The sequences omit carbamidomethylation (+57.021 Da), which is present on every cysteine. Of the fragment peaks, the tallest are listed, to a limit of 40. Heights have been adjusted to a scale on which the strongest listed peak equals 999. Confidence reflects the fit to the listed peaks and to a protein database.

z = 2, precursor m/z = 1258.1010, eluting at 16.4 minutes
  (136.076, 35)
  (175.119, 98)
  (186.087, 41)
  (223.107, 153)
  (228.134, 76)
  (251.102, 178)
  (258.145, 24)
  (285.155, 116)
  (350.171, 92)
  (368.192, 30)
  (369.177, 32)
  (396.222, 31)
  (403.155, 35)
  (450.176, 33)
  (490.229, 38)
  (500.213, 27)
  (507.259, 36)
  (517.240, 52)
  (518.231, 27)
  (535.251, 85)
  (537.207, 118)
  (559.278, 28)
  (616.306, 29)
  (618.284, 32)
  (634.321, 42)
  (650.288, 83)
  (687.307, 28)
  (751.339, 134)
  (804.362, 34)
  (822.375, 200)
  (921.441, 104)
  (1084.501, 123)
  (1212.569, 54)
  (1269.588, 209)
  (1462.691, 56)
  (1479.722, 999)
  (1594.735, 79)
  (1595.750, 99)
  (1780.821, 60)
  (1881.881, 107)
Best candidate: SYVQGVTWDPLGQYVATLSCDR
Estimated confidence: confident, 99%
Also possible: n/a
Explained intensity: 93%
Bond coverage: 17 of 21
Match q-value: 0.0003
Observed mass: 2514.187 Da
Peak assignments: 175.119 = y1, 450.176 = y3, 537.207 = y4, 650.288 = y5, 751.339 = y6, 822.375 = y7, 1084.501 = y9, 1212.569 = y10, 1269.588 = y11, 1479.722 = y13, 1780.821 = y15, 1881.881 = y16, 251.102 = b2, 350.171 = b3, 535.251 = b5, 634.321 = b6, 921.441 = b8, 1594.735 = b14, 804.362 = y7-H2O, 1462.691 = y13-NH3, 517.240 = b5-H2O, 616.306 = b6-H2O, 223.107 = a2, 507.259 = a5, 186.087 = QG internal, 228.134 = VQ internal, 258.145 = GVT internal, 285.155 = VQG internal, 396.222 = PLGQ internal, 500.213 = TWDP internal, 136.076 = Imm-Y, 1595.750 = b14 M+1

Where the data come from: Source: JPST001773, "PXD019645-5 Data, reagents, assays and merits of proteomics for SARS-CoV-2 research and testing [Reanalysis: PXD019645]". The proteins were cleaved with trypsin. The peptides were measured on Orbitrap Fusion Lumos.